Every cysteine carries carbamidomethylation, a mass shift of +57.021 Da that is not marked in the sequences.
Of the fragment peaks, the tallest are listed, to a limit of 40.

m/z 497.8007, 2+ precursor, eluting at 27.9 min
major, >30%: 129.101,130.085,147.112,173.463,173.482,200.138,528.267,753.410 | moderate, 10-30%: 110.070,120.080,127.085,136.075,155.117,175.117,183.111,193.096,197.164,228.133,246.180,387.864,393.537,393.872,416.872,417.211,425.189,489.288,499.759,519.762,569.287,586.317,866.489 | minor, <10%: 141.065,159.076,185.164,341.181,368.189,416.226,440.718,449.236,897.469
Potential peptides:
* KLGYVTSVK 0.99
Elemental formula: C46H79N11O13; Theoretical neutral mass: 993.5859 Da; Precursor mass error: +1.0 ppm; Matched intensity: 36%; Backbone bonds with an ion: 4 of 8
Ion assignments:
y(1)-H2O 129.101
y(1)-NH3 130.085
immonium Y 136.075
y(1) 147.112
y(2) 246.180
precursor-NH3(2+) 489.288
y(7) 753.410
y(8) 866.489

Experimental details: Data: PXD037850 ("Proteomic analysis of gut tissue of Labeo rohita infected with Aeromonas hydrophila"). Species: Labeo rohita. Conditions of this sample: material: intestine tissue; treatment: vehicle (PBS injection); time: 48 hours post infection. Proteins were cut into peptides with trypsin. Measured on Orbitrap Fusion (HCD).